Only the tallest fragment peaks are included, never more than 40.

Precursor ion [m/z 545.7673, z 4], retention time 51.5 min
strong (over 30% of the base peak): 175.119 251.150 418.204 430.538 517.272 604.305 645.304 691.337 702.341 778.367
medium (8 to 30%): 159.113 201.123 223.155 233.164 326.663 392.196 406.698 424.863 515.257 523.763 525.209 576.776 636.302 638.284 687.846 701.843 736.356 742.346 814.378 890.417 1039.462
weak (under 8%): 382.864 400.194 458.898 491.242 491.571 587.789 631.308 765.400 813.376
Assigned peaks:
175.12,y1
418.20,y3
517.27,y4
604.31,y5
691.34,y6
778.37,y7
251.15,b2
515.26,b4
326.66,b5²⁺
765.40,b6
523.76,b9²⁺
587.79,b10²⁺
392.20,b10³⁺
645.30,b11²⁺
430.54,b11³⁺
701.84,b12²⁺
400.19,y3-H2O
636.30,b11-H2O²⁺
736.36,b13-H2O²⁺
223.16,a2
201.12,internal IS
Interpretation: HLTYHISHGQDLSSSVQDR (confidence 99%)
Mods: none; Formula: C92H142N30O32; Precursor mass error: -0.3 ppm; Backbone bonds with an ion: 13 of 18; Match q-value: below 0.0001; Protein: Peptidase metallopeptidase domain-containing protein (NEMVEDRAFT_v1g15302, A7SCE7); Position in protein: 72-90; Taxon: Nematostella vectensis; Residues whose order the peaks leave open: H1-L2, T3-Y4, S7-G9, Q17-D18

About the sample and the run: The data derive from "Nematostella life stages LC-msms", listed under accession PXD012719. The biological source of the sample is Nematostella vectensis. The proteins had been digested by trypsin. Data were collected with HCD fragmentation on Q Exactive.